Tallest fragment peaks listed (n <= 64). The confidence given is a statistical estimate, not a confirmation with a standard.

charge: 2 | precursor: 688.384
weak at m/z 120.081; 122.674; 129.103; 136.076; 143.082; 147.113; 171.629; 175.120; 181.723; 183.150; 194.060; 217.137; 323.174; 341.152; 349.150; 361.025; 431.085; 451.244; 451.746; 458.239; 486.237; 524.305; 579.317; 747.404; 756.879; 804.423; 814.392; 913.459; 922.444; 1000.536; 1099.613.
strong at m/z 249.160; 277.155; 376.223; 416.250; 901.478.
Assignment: YIVVPGPAYPATK
How sure: 99%
Modifications: none | Formula: C67H102N14O17 | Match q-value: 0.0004 | Cleavage: one end was not made by the enzyme | Order not fixed by the main ion series: Y1-I2, P7-A8, P10-T12
Fragment matches:
* 129.103 = y1-H2O
* 136.076 = immonium Y
* 147.113 = y1
* 249.160 = a2
* 277.155 = b2
* 323.174 = int. PGPA
* 376.223 = b3
* 416.250 = y4
* 451.244 = y9^2
* 451.746 = y9^2+i
* 486.237 = int. PGPAY
* 579.317 = y5
* 747.404 = y7
* 804.423 = y8
* 901.478 = y9
* 1099.613 = y11

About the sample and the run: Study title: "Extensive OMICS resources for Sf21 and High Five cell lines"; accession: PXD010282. The study's record names Spodoptera frugiperda and Trichoplusia ni. Recorded for this sample: strain: High Five; material: cells; extract: tryptic peptides, high pH reversed-phase prefractionated; method: MaxQuant Andromeda peak list, HCD FTMS. Cleaved with trypsin. The software merged each recognised isotope cluster into one peak at charge 1.